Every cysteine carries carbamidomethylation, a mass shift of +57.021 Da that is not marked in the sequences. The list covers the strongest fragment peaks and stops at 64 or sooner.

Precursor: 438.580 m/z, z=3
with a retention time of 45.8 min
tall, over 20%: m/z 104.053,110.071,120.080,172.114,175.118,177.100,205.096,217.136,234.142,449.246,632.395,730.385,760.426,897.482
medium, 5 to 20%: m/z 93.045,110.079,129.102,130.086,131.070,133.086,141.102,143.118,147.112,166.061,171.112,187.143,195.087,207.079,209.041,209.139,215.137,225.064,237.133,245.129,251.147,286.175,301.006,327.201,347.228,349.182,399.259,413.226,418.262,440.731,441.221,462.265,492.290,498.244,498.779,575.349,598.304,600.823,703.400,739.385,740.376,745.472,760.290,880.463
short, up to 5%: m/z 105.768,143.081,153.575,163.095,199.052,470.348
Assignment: IGFVHGQLLSSR
Confidence in the match: 0.99
Formula: C59H96N18O16
Theoretical neutral mass: 1312.7252 Da
Matched intensity: 53%
Cleavages seen: 10 of 11
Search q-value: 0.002
Source protein: Uncharacterized protein (NITMOv2_1266, A0A0K2G9Z6)
Measured neutral mass: 1312.718 Da
Cleavage: one end was not made by the enzyme
Residues whose order the peaks leave open: none
Assignments:
110.071 → imm H
120.080 → imm F
760.426 → y7
449.246 → y8^2
897.482 → y8
175.118 → y1
205.096 → internal-GF
177.100 → internal-GF-CO
349.182 → y3
703.400 → y6
195.087 → internal-HG
600.823 → y11^2
441.221 → internal-GFVH
237.133 → internal-VH
462.265 → y4
575.349 → y5
143.118 → a2
498.779 → y9^2
209.139 → internal-VH-CO
171.112 → b2
739.385 → b7
440.731 → y8-NH3^2
880.463 → y8-NH3

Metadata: Source organism: Nitrospira moscoviensis. Proteins were subjected to digestion with trypsin. MS/MS acquired on Q Exactive.